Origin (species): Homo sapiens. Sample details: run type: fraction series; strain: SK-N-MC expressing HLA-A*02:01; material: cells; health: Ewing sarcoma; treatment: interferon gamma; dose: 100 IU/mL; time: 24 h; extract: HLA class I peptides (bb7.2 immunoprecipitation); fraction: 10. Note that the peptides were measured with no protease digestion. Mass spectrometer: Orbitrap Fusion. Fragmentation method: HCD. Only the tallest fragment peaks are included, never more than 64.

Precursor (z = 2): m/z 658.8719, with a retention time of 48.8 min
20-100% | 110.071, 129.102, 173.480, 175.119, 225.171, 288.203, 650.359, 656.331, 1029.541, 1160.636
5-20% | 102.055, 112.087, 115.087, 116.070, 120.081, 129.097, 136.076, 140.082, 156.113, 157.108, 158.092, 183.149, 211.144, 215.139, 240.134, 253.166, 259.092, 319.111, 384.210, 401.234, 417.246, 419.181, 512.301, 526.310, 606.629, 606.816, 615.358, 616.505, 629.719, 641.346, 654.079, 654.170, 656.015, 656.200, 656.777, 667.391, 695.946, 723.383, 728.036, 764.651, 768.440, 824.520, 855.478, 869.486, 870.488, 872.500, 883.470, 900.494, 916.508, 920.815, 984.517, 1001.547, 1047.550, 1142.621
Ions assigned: 175.119 = y1 +R; 288.203 = y2 +I; 417.246 = y3 +E; 916.508 = y7; 1047.550 = y8 +M; 1160.636 = y9 +L; 401.234 = b3 +RLM; 900.494 = b7; 1029.541 = b8 +E; 1142.621 = b9 +I; 157.108 = y1-18; 158.092 = y1-17; 253.166 = b2-17; 384.210 = b3-17; 512.301 = b4-17; 641.346 = b5-17; 883.470 = b7-17; 872.500 = a7; 1001.547 = a8; 650.359 = precursor-17^2; 102.055 = immonium E; 112.087 = immonium R-17
Proposed peptides:
1. RLMKELEEIR [99%]
Mods: none; Calculated mass: 1315.7282 Da; Cleavages seen: 6 of 9; Measured neutral mass: 1315.729 Da; Order not shown by the fragments: K4-E7